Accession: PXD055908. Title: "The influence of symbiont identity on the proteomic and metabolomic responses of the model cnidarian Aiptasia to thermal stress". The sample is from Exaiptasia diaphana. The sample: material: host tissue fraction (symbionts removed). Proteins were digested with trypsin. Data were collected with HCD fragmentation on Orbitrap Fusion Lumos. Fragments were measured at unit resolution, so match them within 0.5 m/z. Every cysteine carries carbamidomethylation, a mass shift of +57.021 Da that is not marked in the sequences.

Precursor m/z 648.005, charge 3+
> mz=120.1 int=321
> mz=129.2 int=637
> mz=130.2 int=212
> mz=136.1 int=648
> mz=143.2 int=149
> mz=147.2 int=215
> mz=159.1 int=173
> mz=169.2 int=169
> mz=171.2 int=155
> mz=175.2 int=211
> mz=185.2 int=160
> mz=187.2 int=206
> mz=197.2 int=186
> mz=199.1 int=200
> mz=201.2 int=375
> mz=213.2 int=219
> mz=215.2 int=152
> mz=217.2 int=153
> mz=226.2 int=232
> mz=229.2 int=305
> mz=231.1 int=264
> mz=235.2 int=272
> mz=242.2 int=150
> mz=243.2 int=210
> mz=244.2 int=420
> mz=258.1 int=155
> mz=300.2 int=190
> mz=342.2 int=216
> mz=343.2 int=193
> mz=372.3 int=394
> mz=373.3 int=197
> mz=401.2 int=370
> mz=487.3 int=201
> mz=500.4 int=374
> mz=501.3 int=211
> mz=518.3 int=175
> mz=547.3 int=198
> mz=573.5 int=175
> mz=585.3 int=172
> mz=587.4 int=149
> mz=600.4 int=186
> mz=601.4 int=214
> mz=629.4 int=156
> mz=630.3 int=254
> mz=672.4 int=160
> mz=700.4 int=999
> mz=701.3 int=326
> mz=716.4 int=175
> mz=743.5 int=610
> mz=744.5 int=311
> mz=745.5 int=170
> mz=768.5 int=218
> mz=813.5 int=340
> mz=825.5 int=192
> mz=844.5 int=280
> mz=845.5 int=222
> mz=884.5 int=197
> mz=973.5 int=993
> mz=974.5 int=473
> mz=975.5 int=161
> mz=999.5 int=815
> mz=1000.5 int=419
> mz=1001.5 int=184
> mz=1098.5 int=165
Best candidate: RANNEDIADVTPVGFVPK
How sure: 99%
Mods: none
Formula: C85H136N24O28
Theoretical neutral mass: 1940.9956 Da
Cleavages seen: 12 of 17
Residues the ladder does not order: R1-N3, N4-E5, P12-V13, G14-F15
Explained peaks: y(1) = 147.2, y(2) = 244.2, y(3) = 343.2, y(5) = 547.3, y(7) = 743.5, y(7)^2+ = 372.3, y(8) = 844.5, b(3) = 342.2, b(5) = 585.3, b(6) = 700.4, b(7) = 813.5, b(8) = 884.5, b(9) = 999.5, b(9)^2+ = 500.4, b(10) = 1098.5, b(11)^2+ = 600.4, y(2)-H2O = 226.2, y(6)-NH3 = 629.4, a(1) or y(1)-H2O = 129.2, imm F = 120.1, b(6) isotope = 701.3, y(7) isotope = 744.5, b(9) isotope = 1000.5